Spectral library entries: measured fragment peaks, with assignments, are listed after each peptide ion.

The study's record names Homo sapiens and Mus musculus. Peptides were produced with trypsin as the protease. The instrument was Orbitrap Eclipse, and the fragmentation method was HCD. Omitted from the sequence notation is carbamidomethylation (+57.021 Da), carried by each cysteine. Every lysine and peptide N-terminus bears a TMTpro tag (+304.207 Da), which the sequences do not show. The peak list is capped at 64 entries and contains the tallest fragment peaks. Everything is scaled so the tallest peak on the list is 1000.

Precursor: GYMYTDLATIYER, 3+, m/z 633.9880
120.081 (65) 136.076 (583)(Imm-Y) 149.601 (29) 149.607 (60) 149.612 (48) 158.093 (48)(y1-17)
175.119 (290)(y1) 181.480 (53) 185.129 (34)(int(LA)) 187.144 (58)(int(TI-28)) 193.097 (590) 201.124 (58)(int(DL-28))
215.139 (33)(int(TI)) 217.082 (60)(int(TD)) 219.113 (67) 221.092 (194) 229.119 (56)(int(DL)) 230.170 (42)
233.180 (30) 249.124 (32) 261.160 (49) 265.119 (50)(int(YT)) 267.117 (41) 268.166 (89)(int(LAT-18))
269.125 (44) 286.165 (36) 286.177 (60)(int(LAT)) 287.136 (60)(y2-17) 293.114 (75)(int(YE)) 304.162 (42)(y2)
305.215 (62)(whole tag) 330.166 (28)(int(TDL)) 383.193 (49) 401.204 (32)(int(TDLA)) 432.188 (35) 439.281 (34)
440.284 (1000) 450.199 (147)(y3-17) 451.321 (65) 467.226 (133)(y3) 496.274 (112) 525.300 (62)(b2)
533.327 (33) 551.316 (57) 569.327 (39) 571.324 (49) 580.310 (109)(y4) 599.319 (153)
656.342 (34)(b3) 666.343 (36) 681.358 (263)(y5) 684.353 (188) 707.354 (96) 734.385 (38)(y6-18)
752.395 (403)(y6) 774.916 (42) 775.417 (53) 815.394 (111) 819.404 (37)(b4) 865.479 (385)(y7)
980.505 (185)(y8) 1081.553 (159)(y9) 1388.688 (38) 1393.705 (41)
Certainty: very high, 99%

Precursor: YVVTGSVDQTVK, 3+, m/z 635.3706
159.076 (62)(int(TG)) 159.113 (50)(int(SV-28)) 173.128 (53)(int(VT-28)) 175.119 (34) 181.476 (312) 181.482 (45)
183.113 (42)(int(VT-18)) 187.108 (36)(int(SV)) 201.123 (79)(int(VT)) 212.103 (40) 226.119 (30) 228.098 (186)(int(TGS-18))
230.170 (100) 232.177 (28) 233.180 (90) 240.134 (30) 244.093 (78)(int(DQ)) 246.108 (57)(int(TGS))
270.179 (41) 299.171 (32) 305.215 (108)(whole tag) 310.103 (30) 327.130 (65) 327.166 (64)
340.251 (32) 341.254 (111) 348.187 (33) 359.156 (32)(int(GSVD)) 384.234 (48) 388.288 (54)
392.730 (28) 397.722 (37) 406.262 (30) 424.273 (73) 438.251 (37) 440.283 (521)(a1)
442.193 (29) 447.256 (69) 450.317 (35) 451.320 (1000)(y1) 460.204 (49) 522.357 (39)
534.320 (30) 539.351 (215)(a2) 550.388 (451)(y2) 566.343 (47) 567.346 (831)(b2) 608.336 (30)
638.419 (117)(a3) 651.436 (302)(y3) 666.414 (475)(b3) 707.406 (31) 739.467 (28)(a4) 761.482 (38)(y4-18)
762.468 (88)(y4-17) 767.462 (83)(b4) 779.494 (59)(y4) 824.483 (65)(b5) 876.511 (43)(y5-18) 883.520 (47)(a6)
893.504 (146)(b6-18) 894.520 (169)(y5) 911.515 (71)(b6) 1125.609 (49)(b8)
Certainty: very high, 99%

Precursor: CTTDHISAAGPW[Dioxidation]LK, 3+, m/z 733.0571
155.081 (21)(int(GP)) 174.054 (17) 181.472 (39) 181.479 (123) 223.155 (21)(int(HI-28)) 225.098 (58)(int(DH-28))
230.170 (37) 232.177 (18) 233.180 (41) 236.066 (21) 251.150 (28)(int(HI)) 253.093 (23)(int(DH))
254.150 (15) 288.134 (23)(int(PW[Dioxidation]-28)) 290.161 (16) 305.214 (65)(whole tag) 316.129 (52)(int(PW[Dioxidation])) 316.163 (53)
325.168 (24) 373.151 (57)(int(GPW[Dioxidation])) 388.288 (29) 437.214 (48) 437.250 (16)(a1) 440.266 (32)(y4^2)
445.717 (14) 446.219 (374) 451.211 (40)(b5-18^2) 451.320 (273)(y1) 460.217 (473)(b5^2) 465.245 (96)(b1)
502.761 (37) 516.759 (81)(b6^2) 542.264 (28) 546.278 (16) 551.269 (226)(b7-18^2) 560.275 (123)(b7^2)
564.404 (120)(y2) 566.293 (53)(b2) 586.788 (55)(b8-18^2) 595.794 (48)(b8^2) 639.346 (21)(a3) 649.330 (20)(b3-18)
667.341 (79)(b3) 684.368 (34) 710.382 (18) 738.341 (18) 758.290 (19) 764.357 (25)(b4-18)
765.447 (53)(y3-17) 781.364 (25) 782.367 (1000)(b4) 782.474 (60)(y3) 879.525 (112)(y4) 891.431 (75)(a5)
901.413 (20)(b5-18) 919.426 (171)(b5) 936.547 (143)(y5) 1004.516 (21)(a6) 1007.584 (57)(y6) 1032.510 (30)(b6)
1078.622 (30)(y7) 1101.532 (15)(b7-18) 1119.542 (17)(b7) 1165.654 (47)(y8)
Certainty: high, 90%

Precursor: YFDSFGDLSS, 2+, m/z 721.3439
120.078 (76) 120.081 (1000)(Imm-F) 124.087 (132) 136.076 (324)(Imm-Y) 155.118 (48) 156.077 (163)
173.056 (66)(int(GD)) 175.071 (109)(y2-18) 175.119 (115) 177.102 (53)(int(FG-28)) 181.473 (347) 181.479 (667)
183.112 (45)(int(LS-18)) 184.097 (52) 193.082 (178)(y2) 201.123 (298)(int(LS)) 205.097 (79)(int(FG)) 207.113 (84)(int(SF-28))
209.103 (66) 227.114 (47) 229.118 (254)(int(DL)) 230.170 (82) 233.180 (144) 235.107 (86)(int(SF))
240.134 (54) 258.145 (82) 263.102 (54)(int(FD)) 304.129 (58) 305.214 (189)(whole tag) 320.124 (94)(int(FGD))
323.225 (52) 367.246 (46) 373.412 (45) 392.246 (68) 420.242 (48) 440.283 (148)(a1)
451.320 (143) 467.274 (74) 468.278 (770)(b1) 479.268 (71) 507.780 (106) 542.350 (64)
584.264 (45) 587.352 (97)(a2) 591.342 (121) 598.386 (69) 615.346 (363)(b2) 632.373 (97)
730.373 (934)(b3) 754.405 (51) 789.410 (179)(a4) 799.394 (503)(b4-18) 806.451 (84) 817.404 (859)(b4)
936.478 (187)(a5) 941.473 (99) 942.473 (107) 946.461 (103)(b5-18) 964.472 (115)(b5) 1021.492 (85)(b6)
1136.520 (307)(b7) 1184.360 (56) 1254.606 (49) 1316.732 (46)
Certainty: very high, 99%

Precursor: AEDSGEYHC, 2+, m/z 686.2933
136.075 (371)(Imm-Y) 138.066 (32) 149.560 (24) 149.564 (24) 149.569 (24) 149.583 (39)
149.587 (46) 149.592 (89) 149.597 (67) 149.602 (131) 149.607 (245) 149.612 (187)
149.617 (73) 149.622 (96) 149.627 (67) 149.631 (48) 149.636 (36) 149.645 (30)
149.654 (30) 155.093 (36) 156.076 (87) 162.022 (26) 166.061 (43) 179.048 (138)(y1)
181.474 (266) 181.481 (51) 187.071 (54)(int(GE)) 228.113 (27) 230.170 (28) 233.180 (47)
273.134 (92)(int(YH-28)) 274.103 (29)(int(SGE)) 284.103 (79) 298.096 (156)(y2-18) 301.129 (257)(int(YH)) 305.214 (61)(whole tag)
316.107 (646)(y2) 345.175 (36) 348.256 (50)(a1) 373.685 (28) 376.251 (197)(b1) 430.171 (33)(int(EYH))
479.171 (125)(y3) 505.294 (138)(b2) 574.225 (28) 615.311 (27) 620.321 (342)(b3) 648.331 (29)
665.237 (27)(y5) 707.353 (123)(b4) 734.255 (25)(y6-18) 736.378 (25)(a5) 746.362 (35)(b5-18) 752.267 (73)(y6)
764.374 (319)(b5) 865.421 (390)(a6) 867.287 (31)(y7) 875.405 (32)(b6-18) 893.416 (1000)(b6) 996.335 (35)(y8)
1028.484 (224)(a7) 1056.479 (242)(b7) 1210.437 (28) 1213.450 (29)
Certainty: very high, 99%